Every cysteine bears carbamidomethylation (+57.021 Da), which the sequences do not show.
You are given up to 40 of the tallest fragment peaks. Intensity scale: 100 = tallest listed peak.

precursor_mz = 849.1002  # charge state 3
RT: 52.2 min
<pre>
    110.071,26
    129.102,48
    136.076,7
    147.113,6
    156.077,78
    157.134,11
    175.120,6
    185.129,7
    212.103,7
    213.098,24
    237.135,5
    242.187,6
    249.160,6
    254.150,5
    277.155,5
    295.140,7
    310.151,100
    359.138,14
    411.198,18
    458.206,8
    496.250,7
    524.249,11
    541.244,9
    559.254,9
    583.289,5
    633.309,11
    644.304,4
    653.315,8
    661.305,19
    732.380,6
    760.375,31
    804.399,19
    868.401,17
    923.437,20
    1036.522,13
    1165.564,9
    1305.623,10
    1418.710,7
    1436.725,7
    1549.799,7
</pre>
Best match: ALSDHHVYLEGTLLKPNM(ox)VTPGH 99%
Monoisotopic mass: 2544.2795 Da; Bonds covered: 14 of 22; Source protein: Fructose-bisphosphate aldolase C (ALDOC, P09972)
What each peak is:
immonium H 110.071
immonium Y 136.076
y1 156.077
a2 157.134
b2 185.129
internal PN 212.103
y2 213.098
internal HV 237.135
internal LK 242.187
internal YL-CO 249.160
b3-H2O 254.150
internal YL 277.155
y3 310.151
internal PNM(ox) 359.138
y4 411.198
internal PNM(ox)V 458.206
a5 496.250
b5 524.249
internal PNM(ox)VT 559.254
b10^2 583.289
a6 633.309
b12-H2O^2 653.315
b6 661.305
a7 732.380
b7 760.375
y8-CH4SO 804.399
y8 868.401
b8 923.437
b9 1036.522
b10 1165.564
b12-H2O 1305.623
b13-H2O 1418.710
b13 1436.725
b14 1549.799

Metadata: The sample was prepared from Homo sapiens. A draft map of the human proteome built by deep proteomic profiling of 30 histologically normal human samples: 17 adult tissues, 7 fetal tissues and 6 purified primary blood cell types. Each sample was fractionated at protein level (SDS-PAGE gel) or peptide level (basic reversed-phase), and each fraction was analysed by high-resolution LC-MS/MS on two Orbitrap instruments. Conditions of this sample: clinical group: histologically normal; time: adult; material: frontal cortex; extract: SDS-PAGE gel protein fractionation; method: gel fractionation, LTQ Orbitrap Elite; fraction: 17. Note that fragmentation was by HCD.